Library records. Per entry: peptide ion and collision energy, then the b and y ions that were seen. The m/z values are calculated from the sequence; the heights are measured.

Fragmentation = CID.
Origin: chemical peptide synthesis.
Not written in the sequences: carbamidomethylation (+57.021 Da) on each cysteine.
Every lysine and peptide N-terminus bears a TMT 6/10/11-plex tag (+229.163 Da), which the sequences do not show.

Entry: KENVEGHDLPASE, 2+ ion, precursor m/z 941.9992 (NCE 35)
403.182 50 y4
516.266 40 y5
558.327 20 b6^2
587.428 30 b1
626.856 90 b7^2
648.789 10 y12^2
684.370 999 b8^2
716.471 30 b2
740.912 679 b9^2
768.352 10 y7
789.438 80 b10^2
825.374 180 y8
830.514 20 b3
868.473 60 b12^2
929.582 20 b4
1058.625 110 b5
1115.646 40 b6
1167.528 10 y11
1252.705 30 b7
1367.732 110 b8
1480.816 100 b9

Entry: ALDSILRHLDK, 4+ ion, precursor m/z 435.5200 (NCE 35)
301.207 20 b1
302.697 90 y3^2
337.548 70 y6^3
371.226 10 y4^2
375.243 70 y7^3
376.276 210 y1
379.231 50 b8^3
404.254 899 y8^3
414.291 70 b2
416.926 120 b9^3
449.277 160 y5^2
455.268 150 b10^3
480.291 20 y10^3
491.303 250 y2
499.813 40 b7^2
505.819 999 y6^2
529.318 380 b3
562.361 130 y7^2
568.343 509 b8^2
604.387 30 y3
605.877 110 y8^2
616.350 190 b4
624.885 30 b9^2
663.391 20 y9^2
729.434 30 b5

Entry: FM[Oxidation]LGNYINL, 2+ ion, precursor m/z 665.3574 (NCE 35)
246.145 300 y2
359.229 90 y3
377.239 20 b1
522.292 80 y4
524.274 90 b2
636.335 40 y5
637.358 110 b3
693.357 30 y6
694.380 40 b4
806.441 40 y7
808.422 190 b5
953.476 20 y8
971.486 480 b6
1084.570 999 b7
1198.613 20 b8

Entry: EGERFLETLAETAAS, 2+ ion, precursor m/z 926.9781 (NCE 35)
359.213 30 b1
416.234 10 b2
545.277 80 b3
596.314 70 b8^2
652.856 130 b9^2
688.375 280 b10^2
701.378 30 b4
719.365 20 y13^2
747.875 90 y14^2
752.896 480 b11^2
803.420 500 b12^2
838.938 829 b13^2
848.446 30 b5
874.457 999 b14^2
961.530 40 b6
1090.573 80 b7
1191.621 30 b8
1304.705 70 b9
1308.679 30 y12
1375.742 70 b10
1494.743 50 y14
1504.785 70 b11
1605.832 20 b12

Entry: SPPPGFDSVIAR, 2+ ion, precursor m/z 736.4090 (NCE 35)
317.202 430 b1
359.240 20 y3
414.255 20 b2
481.259 160 y9^2
511.308 10 b3
529.785 549 y10^2
545.341 629 y5
578.311 699 y11^2
660.367 30 y6
665.382 30 b5
807.436 20 y7
812.450 20 b6
864.457 60 y8
927.477 370 b7
961.510 260 y9
1014.509 10 b8
1058.563 160 y10
1113.578 70 b9
1155.616 999 y11
1226.662 30 b10
1297.699 40 b11

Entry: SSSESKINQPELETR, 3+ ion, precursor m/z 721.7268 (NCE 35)
276.167 154 y2
317.202 26 b1
324.172 13 y5^2
372.698 13 y6^2
404.234 38 b2
405.209 51 y3
491.266 26 b3
493.749 26 y8^2
518.293 205 y4
532.803 230 b6^2
550.291 26 y9^2
589.345 230 b7^2
620.309 141 b4
646.367 423 b8^2
647.336 154 y5
707.341 359 b5
710.396 999 b9^2
728.920 26 y10^2
744.389 320 y6
758.922 64 b10^2
772.436 333 y11^2
823.443 602 b11^2
836.957 38 y12^2
872.447 102 y7
879.986 243 b12^2
923.989 77 y14^2
944.507 819 b13^2
986.490 269 y8
995.031 602 b14^2
1099.574 38 y9
1177.683 26 b7
1291.726 13 b8
1419.784 26 b9

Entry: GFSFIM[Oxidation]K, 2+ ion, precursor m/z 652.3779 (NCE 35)
287.192 360 b1
376.276 759 y1
434.260 619 b2
435.751 60 y5^2
509.286 10 y6^2
521.292 619 b3
523.311 529 y2
636.395 519 y3
668.361 569 b4
781.445 999 b5
783.464 400 y4
870.496 529 y5
928.480 370 b6
1017.564 190 y6

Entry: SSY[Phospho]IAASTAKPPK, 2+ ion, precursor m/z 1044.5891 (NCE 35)
376.276 400 y1
404.234 20 b2
473.328 120 y2
570.381 949 y3
593.882 10 y7^2
629.400 50 y8^2
647.264 40 b3
721.461 30 y10^2
759.902 50 b10^2
760.348 100 b4
808.428 40 b11^2
831.385 170 b5
842.976 50 y11^2
856.955 70 b12^2
886.492 110 y12^2
902.422 200 b6
927.639 290 y4
989.454 190 b7
998.676 230 y5
1099.724 70 y6
1161.539 40 b9
1186.756 150 y7
1257.793 90 y8
1328.830 80 y9
1441.914 40 y10
1518.797 999 b10
1615.850 20 b11
1684.944 10 y11
1712.902 20 b12